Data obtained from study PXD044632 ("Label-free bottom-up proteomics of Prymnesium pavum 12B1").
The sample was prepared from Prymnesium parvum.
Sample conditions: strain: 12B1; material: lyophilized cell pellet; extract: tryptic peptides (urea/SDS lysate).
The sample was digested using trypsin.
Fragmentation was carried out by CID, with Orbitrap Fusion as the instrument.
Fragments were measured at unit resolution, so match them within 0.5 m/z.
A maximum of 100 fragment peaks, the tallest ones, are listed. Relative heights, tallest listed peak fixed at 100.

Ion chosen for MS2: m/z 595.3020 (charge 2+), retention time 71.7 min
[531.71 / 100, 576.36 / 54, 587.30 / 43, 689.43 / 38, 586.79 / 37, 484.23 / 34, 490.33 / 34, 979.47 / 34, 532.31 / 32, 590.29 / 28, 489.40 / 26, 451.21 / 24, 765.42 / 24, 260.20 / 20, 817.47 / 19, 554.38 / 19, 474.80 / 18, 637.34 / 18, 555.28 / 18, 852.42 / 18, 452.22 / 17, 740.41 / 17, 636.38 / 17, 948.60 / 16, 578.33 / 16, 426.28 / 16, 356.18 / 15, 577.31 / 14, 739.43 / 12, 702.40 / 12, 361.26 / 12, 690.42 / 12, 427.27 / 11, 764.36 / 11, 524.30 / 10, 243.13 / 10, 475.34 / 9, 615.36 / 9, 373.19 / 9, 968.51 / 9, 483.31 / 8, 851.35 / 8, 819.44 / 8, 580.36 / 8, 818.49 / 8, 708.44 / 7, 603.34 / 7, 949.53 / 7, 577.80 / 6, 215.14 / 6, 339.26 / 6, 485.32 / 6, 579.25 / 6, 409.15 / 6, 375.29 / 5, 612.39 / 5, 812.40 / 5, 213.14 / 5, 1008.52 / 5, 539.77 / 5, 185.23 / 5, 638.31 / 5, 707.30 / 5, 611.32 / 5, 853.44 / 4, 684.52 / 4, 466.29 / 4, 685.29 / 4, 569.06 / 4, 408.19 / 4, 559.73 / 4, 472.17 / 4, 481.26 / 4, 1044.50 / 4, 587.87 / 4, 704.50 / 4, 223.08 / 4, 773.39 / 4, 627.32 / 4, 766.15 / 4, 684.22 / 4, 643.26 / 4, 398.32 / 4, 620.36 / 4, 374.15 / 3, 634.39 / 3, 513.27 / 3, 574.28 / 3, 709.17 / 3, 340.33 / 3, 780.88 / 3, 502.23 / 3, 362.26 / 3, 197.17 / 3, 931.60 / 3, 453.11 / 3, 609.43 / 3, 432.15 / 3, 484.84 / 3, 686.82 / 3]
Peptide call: GAPLSGAGKPMGF [0.98]
Mods: none
Theoretical neutral mass: 1188.5961 Da
Matched intensity: 24%
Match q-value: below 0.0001
Source protein: 6,7-dimethyl-8-ribityllumazine synthase (AB1Y20_005111, A0AB34J4E5)
Residues: 206-218
Measured neutral mass: 1188.589 Da
Residues whose order the peaks leave open: G1-A2, P3-L4, P10-M11, G12-F13
Labelled peaks: y2 223.08, y4 451.21, y6 636.38, y8 764.36, y9 851.35, y11^2 531.71, b4 339.26, b5 426.28, b6 483.31, b7 554.38, b8 611.32, b9 739.43, b11^2 484.23, b5-18 408.19, b10-17 819.44, a5 398.32